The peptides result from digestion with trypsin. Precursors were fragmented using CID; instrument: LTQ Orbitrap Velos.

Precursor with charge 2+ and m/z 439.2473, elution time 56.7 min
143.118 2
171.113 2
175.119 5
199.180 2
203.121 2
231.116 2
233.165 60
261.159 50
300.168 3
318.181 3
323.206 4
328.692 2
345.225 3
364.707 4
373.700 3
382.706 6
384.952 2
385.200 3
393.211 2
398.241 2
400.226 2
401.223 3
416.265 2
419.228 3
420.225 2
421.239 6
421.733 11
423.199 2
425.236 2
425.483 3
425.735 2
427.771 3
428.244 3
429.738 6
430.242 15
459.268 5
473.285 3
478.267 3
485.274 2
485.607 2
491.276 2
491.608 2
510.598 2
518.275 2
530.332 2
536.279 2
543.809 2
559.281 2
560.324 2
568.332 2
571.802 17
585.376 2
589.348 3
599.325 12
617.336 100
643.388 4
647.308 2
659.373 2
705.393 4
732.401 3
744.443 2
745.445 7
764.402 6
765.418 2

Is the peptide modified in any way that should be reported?
No reportable modification.

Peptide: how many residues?
Residues: 8.

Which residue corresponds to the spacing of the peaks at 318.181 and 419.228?
Taking the difference yields 101.047, in agreement with threonine (T), residue mass 101.048.

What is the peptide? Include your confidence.
LFGTNGIR
Conf.: very high
Lower-ranked matches: none found

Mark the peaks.
internal GI-CO	143.12
internal GI	171.11
y1+	175.12
a2+	233.17
b2+	261.16
b3-H2O+	300.17
b3+	318.18
y3+	345.23
y7-H2O++	373.70
y7++	382.71
b4-H2O+	401.22
b4+	419.23
precursor-H2O++	430.24
y4+	459.27
y6-H2O+	599.33
y6+	617.34
y7+	764.40